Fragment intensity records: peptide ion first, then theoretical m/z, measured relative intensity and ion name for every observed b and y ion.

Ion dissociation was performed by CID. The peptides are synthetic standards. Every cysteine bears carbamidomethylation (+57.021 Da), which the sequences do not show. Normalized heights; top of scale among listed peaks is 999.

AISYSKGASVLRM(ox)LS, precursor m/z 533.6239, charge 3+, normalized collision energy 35
707.872 | 999 "y13(2+)"; 747.411 | 292 "b14(2+)"; 522.256 | 113 "b5"; 522.270 | 113 "y4"; 690.869 | 110 "b13(2+)"; 635.354 | 95 "y5";
185.128 | 76 "b2"; 482.759 | 62 "b10(2+)"; 664.356 | 47 "y12(2+)"; 582.824 | 40 "y11(2+)"; 318.181 | 23 "y5(2+)"; 367.715 | 19 "y6(2+)";
617.351 | 18 "b12(2+)"; 411.231 | 18 "y7(2+)"; 964.510 | 18 "b10"; 865.441 | 16 "b9"; 433.224 | 16 "b9(2+)"; 734.423 | 15 "y6";
272.160 | 15 "b3"; 778.409 | 13 "b8"; 389.708 | 8 "b8(2+)"; 821.455 | 6 "y7"; 764.414 | 6 "y14(2+)"; 219.134 | 6 "y2";
435.224 | 5 "b4"; 475.260 | 5 "y9(2+)"; 539.301 | 4 "b11(2+)"; 539.308 | 4 "y10(2+)"; 366.169 | 3 "y3"; 650.351 | 3 "b6";
949.514 | 2 "y9"; 325.679 | 1 "b6(2+)"; 354.190 | 1 "b7(2+)"; 892.492 | 1 "y8"; 1077.594 | 1 "b11"; 1077.609 | 1 "y10";
1327.704 | 1 "y12"

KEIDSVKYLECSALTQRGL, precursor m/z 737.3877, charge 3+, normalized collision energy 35
1041.530 | 999 "y18(2+)"; 977.009 | 604 "y17(2+)"; 574.331 | 596 "y5"; 687.415 | 577 "y6"; 818.916 | 315 "b14(2+)"; 819.438 | 315 "y14(2+)";
920.467 | 315 "y16(2+)"; 1005.515 | 304 "y9"; 862.954 | 304 "y15(2+)"; 845.484 | 303 "y8"; 672.356 | 286 "b6"; 758.452 | 258 "y7";
762.374 | 225 "b13(2+)"; 473.283 | 180 "y4"; 1134.557 | 147 "y10"; 769.903 | 125 "y13(2+)"; 486.256 | 110 "b4"; 683.340 | 101 "b11(2+)";
869.440 | 99 "b15(2+)"; 800.451 | 84 "b7"; 705.856 | 81 "y12(2+)"; 603.324 | 74 "b10(2+)"; 1247.641 | 66 "y11"; 933.469 | 65 "b16(2+)";
345.224 | 56 "y3"; 726.856 | 51 "b12(2+)"; 1205.641 | 51 "b10"; 371.229 | 49 "b3"; 1410.705 | 45 "y12"; 1076.599 | 44 "b9";
624.324 | 41 "y11(2+)"; 573.288 | 39 "b5"; 538.803 | 35 "b9(2+)"; 503.261 | 33 "y9(2+)"; 1040.031 | 32 "b18(2+)"; 258.145 | 31 "b2";
963.515 | 30 "b8"; 482.261 | 30 "b8(2+)"; 1011.520 | 24 "b17(2+)"; 567.782 | 13 "y10(2+)"; 423.246 | 9 "y8(2+)"; 1538.800 | 8 "y13";
344.211 | 6 "y6(2+)"; 1365.672 | 5 "b11"; 1523.741 | 3 "b13"; 1637.868 | 3 "y14"; 1636.825 | 2 "b14"; 1452.704 | 2 "b12";
1737.873 | 1 "b15"; 287.148 | 1 "b5(2+)"; 237.145 | 1 "y4(2+)"

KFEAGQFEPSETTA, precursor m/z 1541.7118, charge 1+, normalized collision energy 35
937.441 | 999 "b8"; 605.278 | 232 "y6"; 808.399 | 211 "b7"; 1250.569 | 200 "b11"; 661.330 | 137 "b6"; 533.272 | 101 "b5";
1351.616 | 94 "b12"; 1121.526 | 90 "b10"; 1452.664 | 43 "b13"; 1137.506 | 41 "y11"; 881.389 | 38 "y8"; 1066.469 | 30 "y10";
1413.617 | 26 "y13"; 1034.494 | 24 "b9"; 1009.447 | 21 "y9"; 734.320 | 18 "y7"; 508.225 | 12 "y5"; 476.250 | 9 "b4";
1266.548 | 4 "y12"

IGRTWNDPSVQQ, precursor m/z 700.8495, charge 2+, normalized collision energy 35
843.411 | 999 "b7"; 558.288 | 744 "y5"; 1126.564 | 719 "b10"; 627.815 | 406 "b11(2+)"; 1254.623 | 246 "b11"; 728.384 | 182 "b6";
673.315 | 129 "y6"; 275.135 | 114 "y2"; 1027.496 | 89 "b9"; 614.341 | 87 "b5"; 563.786 | 71 "b10(2+)"; 327.214 | 51 "b3";
1074.485 | 48 "y9"; 940.464 | 41 "b8"; 787.358 | 37 "y7"; 374.203 | 28 "y3"; 973.437 | 24 "y8"; 514.251 | 22 "b9(2+)";
428.262 | 20 "b4"; 644.307 | 19 "y11(2+)"; 461.235 | 10 "y4"; 422.209 | 4 "b7(2+)"; 1287.608 | 2 "y11"; 1230.586 | 2 "y10";
364.696 | 1 "b6(2+)"

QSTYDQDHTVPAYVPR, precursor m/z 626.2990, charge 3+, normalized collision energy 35
702.393 | 999 "y6"; 351.700 | 650 "y6(2+)"; 831.400 | 196 "y14(2+)"; 534.303 | 155 "y4"; 641.831 | 133 "y11(2+)"; 699.344 | 108 "y12(2+)";
605.341 | 96 "y5"; 520.288 | 90 "y9(2+)"; 780.876 | 69 "y13(2+)"; 588.252 | 65 "b10(2+)"; 801.462 | 49 "y7"; 874.916 | 41 "y15(2+)";
902.509 | 31 "y8"; 371.240 | 24 "y3"; 538.718 | 23 "b9(2+)"; 1175.496 | 18 "b10"; 401.235 | 18 "y7(2+)"; 272.172 | 15 "y2";
480.209 | 13 "b4"; 595.236 | 12 "b5"; 803.363 | 10 "b14(2+)"; 216.098 | 9 "b2"; 753.828 | 5 "b13(2+)"; 488.194 | 5 "b8(2+)";
838.321 | 5 "b7"; 672.297 | 4 "b12(2+)"; 317.146 | 3 "b3"; 267.655 | 1 "y4(2+)"; 451.758 | 1 "y8(2+)"; 851.889 | 1 "b15(2+)";
1039.568 | 1 "y9"; 723.294 | 1 "b6"; 1076.428 | 1 "b9"; 303.174 | 1 "y5(2+)"; 186.124 | 1 "y3(2+)"; 975.380 | 1 "b8";
1154.595 | 1 "y10"; 1282.654 | 1 "y11"; 1272.549 | 1 "b11"

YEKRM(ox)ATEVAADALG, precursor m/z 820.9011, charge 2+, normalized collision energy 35
783.385 | 999 "b14(2+)"; 726.843 | 666 "b13(2+)"; 691.324 | 544 "b12(2+)"; 674.848 | 200 "y13(2+)"; 745.373 | 162 "y8"; 633.811 | 156 "b11(2+)";
1124.541 | 148 "b9"; 598.292 | 101 "b10(2+)"; 1025.472 | 82 "b8"; 1195.578 | 74 "b10"; 562.774 | 51 "b9(2+)"; 724.345 | 37 "b5";
577.309 | 35 "b4"; 616.330 | 30 "y7"; 795.382 | 27 "b6"; 517.262 | 26 "y6"; 1266.615 | 24 "b11"; 739.369 | 23 "y14(2+)";
1220.594 | 22 "y12"; 513.240 | 20 "b8(2+)"; 896.429 | 19 "b7"; 293.113 | 15 "b2"; 1381.642 | 10 "b12"; 1452.679 | 6 "b13";
421.208 | 5 "b3"; 375.187 | 5 "y4"; 446.225 | 5 "y5"; 448.718 | 4 "b7(2+)"; 1064.493 | 4 "y11"; 917.457 | 3 "y10";
1348.689 | 2 "y13"; 260.160 | 2 "y3"

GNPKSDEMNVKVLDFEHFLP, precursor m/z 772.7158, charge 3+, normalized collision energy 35
1101.038 | 999 "b19(2+)"; 1044.496 | 389 "b18(2+)"; 902.433 | 249 "b16(2+)"; 706.864 | 188 "b13(2+)"; 728.321 | 168 "b7"; 764.377 | 160 "b14(2+)";
970.962 | 127 "b17(2+)"; 789.393 | 103 "y6"; 536.740 | 100 "b10(2+)"; 1073.038 | 91 "y18(2+)"; 904.420 | 89 "y7"; 600.788 | 79 "b11(2+)";
960.464 | 78 "y16(2+)"; 859.361 | 71 "b8"; 859.435 | 71 "y14(2+)"; 1072.473 | 65 "b10"; 672.372 | 59 "y11(2+)"; 1017.504 | 51 "y8";
973.404 | 48 "b9"; 487.206 | 46 "b9(2+)"; 650.322 | 42 "b12(2+)"; 1116.572 | 41 "y9"; 395.200 | 33 "y6(2+)"; 229.155 | 32 "y2";
509.256 | 26 "y8(2+)"; 513.282 | 23 "y4"; 622.837 | 21 "y10(2+)"; 376.223 | 20 "y3"; 452.714 | 18 "y7(2+)"; 397.219 | 16 "b4";
599.278 | 14 "b6"; 1299.636 | 14 "b12"; 430.184 | 8 "b8(2+)"; 484.251 | 7 "b5"; 1024.511 | 6 "y17(2+)"; 1200.568 | 5 "b11";
1244.667 | 4 "y10"

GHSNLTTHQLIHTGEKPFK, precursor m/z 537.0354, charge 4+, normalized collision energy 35
651.018 | 999 "y17(3+)"; 667.010 | 480 "b18(3+)"; 519.329 | 335 "y4"; 403.724 | 220 "y7(2+)"; 195.088 | 214 "b2"; 601.817 | 188 "b11(2+)";
447.234 | 186 "b12(3+)"; 478.933 | 183 "y12(3+)"; 670.347 | 157 "b12(2+)"; 480.916 | 146 "b13(3+)"; 649.367 | 141 "y11(2+)"; 717.896 | 140 "y12(2+)";
512.616 | 140 "y13(3+)"; 509.247 | 136 "b5"; 488.733 | 133 "b9(2+)"; 472.253 | 122 "y8(2+)"; 424.704 | 117 "b8(2+)"; 705.393 | 114 "y6";
806.441 | 107 "y7"; 768.420 | 98 "y13(2+)"; 585.338 | 98 "y10(2+)"; 585.636 | 92 "b16(3+)"; 545.275 | 78 "b10(2+)"; 818.944 | 67 "y14(2+)";
352.866 | 67 "y9(3+)"; 353.200 | 67 "y6(2+)"; 610.294 | 63 "b6"; 391.234 | 58 "y3"; 282.120 | 58 "b3"; 499.923 | 48 "b14(3+)";
433.247 | 45 "y11(3+)"; 711.342 | 41 "b7"; 749.381 | 32 "b14(2+)"; 875.486 | 31 "y15(2+)"; 260.168 | 24 "y4(2+)"; 943.500 | 24 "y8";
315.171 | 22 "y8(3+)"; 390.561 | 21 "y10(3+)"; 813.903 | 21 "b15(2+)"; 294.181 | 21 "y2"; 396.163 | 20 "b4"; 720.871 | 20 "b13(2+)";
926.477 | 18 "b17(2+)"; 196.121 | 18 "y3(2+)"; 305.651 | 15 "b6(2+)"; 1202.628 | 12 "b11"; 877.950 | 11 "b16(2+)"; 848.401 | 9 "b8";
976.460 | 7 "b9"; 1089.544 | 6 "b10"; 255.127 | 6 "b5(2+)"; 1044.553 | 5 "y18(2+)"; 1169.668 | 4 "y10"; 976.023 | 3 "y17(2+)";
326.158 | 3 "b9(3+)"; 356.175 | 3 "b7(2+)"; 1056.584 | 3 "y9"; 1297.726 | 2 "y11"

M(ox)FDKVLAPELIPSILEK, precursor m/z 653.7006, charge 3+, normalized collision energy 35
686.408 | 999 "y6"; 580.805 | 513 "b10(2+)"; 569.840 | 507 "y10(2+)"; 821.423 | 459 "b7"; 637.301 | 352 "b5"; 637.347 | 352 "b11(2+)";
524.263 | 187 "b9(2+)"; 799.492 | 163 "y7"; 605.358 | 101 "y11(2+)"; 912.576 | 75 "y8"; 750.385 | 74 "b6"; 343.708 | 74 "y6(2+)";
1160.602 | 63 "b10"; 1047.518 | 53 "b9"; 411.215 | 46 "b7(2+)"; 1138.672 | 30 "y10"; 459.741 | 29 "b8(2+)"; 906.994 | 28 "b16(2+)";
1273.686 | 23 "b11"; 589.356 | 22 "y5"; 832.995 | 22 "y15(2+)"; 400.250 | 18 "y7(2+)"; 502.324 | 17 "y4"; 1041.619 | 16 "y9";
389.239 | 13 "y3"; 906.529 | 12 "y16(2+)"; 685.873 | 11 "b12(2+)"; 785.931 | 10 "b14(2+)"; 538.233 | 8 "b4"; 456.792 | 8 "y8(2+)";
410.138 | 7 "b3"; 276.155 | 7 "y2"; 729.389 | 5 "b13(2+)"; 375.696 | 5 "b6(2+)"; 295.111 | 4 "b2"; 295.181 | 4 "y5(2+)";
918.475 | 4 "b8"; 775.482 | 3 "y14(2+)"; 521.313 | 3 "y9(2+)"; 711.434 | 3 "y13(2+)"; 1209.709 | 2 "y11"; 195.123 | 1 "y3(2+)";
319.154 | 1 "b5(2+)"

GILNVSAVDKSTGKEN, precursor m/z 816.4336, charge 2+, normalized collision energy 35
1135.559 | 999 "y11"; 750.407 | 916 "b15(2+)"; 763.394 | 518 "y7"; 731.381 | 411 "y14(2+)"; 878.421 | 405 "y8"; 1048.527 | 312 "y10";
977.490 | 308 "y9"; 635.299 | 221 "y6"; 497.308 | 198 "b5"; 754.446 | 196 "b8"; 869.473 | 175 "b9"; 674.839 | 167 "y13(2+)";
1234.627 | 149 "y12"; 1084.600 | 147 "b11"; 1185.647 | 138 "b12"; 617.817 | 134 "y12(2+)"; 685.886 | 109 "b14(2+)"; 1370.764 | 102 "b14";
1242.669 | 100 "b13"; 1348.670 | 91 "y13"; 655.377 | 91 "b7"; 548.267 | 86 "y5"; 447.220 | 83 "y4"; 398.240 | 70 "b4";
584.340 | 70 "b6"; 997.568 | 63 "b10"; 568.283 | 61 "y11(2+)"; 390.198 | 42 "y3"; 284.197 | 36 "b3"; 542.803 | 24 "b11(2+)";
1461.754 | 15 "y14"; 262.103 | 12 "y2"; 593.327 | 10 "b12(2+)"; 489.249 | 9 "y9(2+)"; 499.287 | 9 "b10(2+)"; 1499.806 | 2 "b15"